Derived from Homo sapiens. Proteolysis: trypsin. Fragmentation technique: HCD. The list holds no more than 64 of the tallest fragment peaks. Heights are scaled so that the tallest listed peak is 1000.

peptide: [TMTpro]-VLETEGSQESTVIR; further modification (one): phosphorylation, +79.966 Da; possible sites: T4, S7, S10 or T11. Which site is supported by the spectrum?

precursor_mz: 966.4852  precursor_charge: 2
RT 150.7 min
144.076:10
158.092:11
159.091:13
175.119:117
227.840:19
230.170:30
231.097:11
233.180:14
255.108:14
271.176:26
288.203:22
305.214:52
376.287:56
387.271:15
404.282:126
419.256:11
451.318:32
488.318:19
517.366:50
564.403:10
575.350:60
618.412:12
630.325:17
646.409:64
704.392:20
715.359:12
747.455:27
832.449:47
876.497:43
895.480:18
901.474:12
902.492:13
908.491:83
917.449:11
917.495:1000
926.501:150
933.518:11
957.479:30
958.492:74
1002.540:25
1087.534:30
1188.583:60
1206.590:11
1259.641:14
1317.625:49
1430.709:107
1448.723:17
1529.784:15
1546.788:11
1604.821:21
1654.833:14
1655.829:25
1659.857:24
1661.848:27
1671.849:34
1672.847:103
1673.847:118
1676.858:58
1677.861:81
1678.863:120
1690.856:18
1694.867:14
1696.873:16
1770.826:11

[TMTpro]-VLETEGS[Phospho]QESTVIR, modified at S7. b4 at 747.455, b5 at 876.497 and b6 at 933.518 will fit S7 but will not fit T4. When tested against y5 at 575.350, y6 at 704.392 and y7 at 832.449, the placement at S7 holds and the placement at S10 does not. Compatible with y5 at 575.350, y6 at 704.392 and y7 at 832.449: S7. Not compatible: T11.

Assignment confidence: near certain
Fragment annotation: 917.495 precursor-H3PO4 2+, 404.282 b1, 175.119 y1, 1430.709 y13-H3PO4, 958.492 y9-H3PO4, 646.409 b3, 575.350 y5, 1188.583 y11-H3PO4, 376.287 a1, 305.214 whole tag, 517.366 b2, 1317.625 y12-H3PO4, 832.449 y7, 876.497 b5, 957.479 precursor-H2O 2+, 1087.534 y10-H3PO4, 747.455 b4, 271.176 y2-NH3, 1002.540 b7-H3PO4, 288.203 y2, 704.392 y6, 488.318 y4, 387.271 y3, 1259.641 b9-H3PO4, 618.412 a3, 901.474 y8-H3PO4, 933.518 b6, 1546.788 b12-H3PO4, 231.097 int(ET), 158.092 y1-NH3